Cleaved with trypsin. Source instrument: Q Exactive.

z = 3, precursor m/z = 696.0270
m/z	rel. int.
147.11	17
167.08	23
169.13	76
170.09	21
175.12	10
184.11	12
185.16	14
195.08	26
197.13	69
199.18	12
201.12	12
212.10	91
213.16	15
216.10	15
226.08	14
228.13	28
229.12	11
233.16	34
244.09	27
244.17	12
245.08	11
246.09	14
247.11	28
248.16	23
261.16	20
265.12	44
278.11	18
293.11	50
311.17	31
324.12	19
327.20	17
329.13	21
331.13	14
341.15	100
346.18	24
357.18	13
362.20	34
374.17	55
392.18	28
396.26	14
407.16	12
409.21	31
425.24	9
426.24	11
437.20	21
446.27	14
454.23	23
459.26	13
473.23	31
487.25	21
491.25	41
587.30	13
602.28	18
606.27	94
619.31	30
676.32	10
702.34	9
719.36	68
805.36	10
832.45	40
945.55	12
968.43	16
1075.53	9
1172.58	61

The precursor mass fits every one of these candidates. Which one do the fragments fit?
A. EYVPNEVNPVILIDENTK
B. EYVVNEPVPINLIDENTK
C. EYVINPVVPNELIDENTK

Best fit: C
A count of matched b and y ions gives 9 for A, 9 for B and 12 for C.

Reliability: very strong
Explained peaks:
y1+: 147.11
y2+: 248.16
y3+: 362.20
y4+: 491.25
y5+: 606.27
y6+: 719.36
y7+: 832.45
y9+: 1075.53
y10+: 1172.58
b2+: 293.11
b3+: 392.18
b5+: 619.31
y4-H2O+: 473.23
b3-H2O+: 374.17
b4-H2O+: 487.25
b5-NH3+: 602.28
a2+: 265.12
internal NPV: 311.17
internal VIN: 327.20
internal PNE: 341.15
internal NEL: 357.18
internal PNEL: 454.23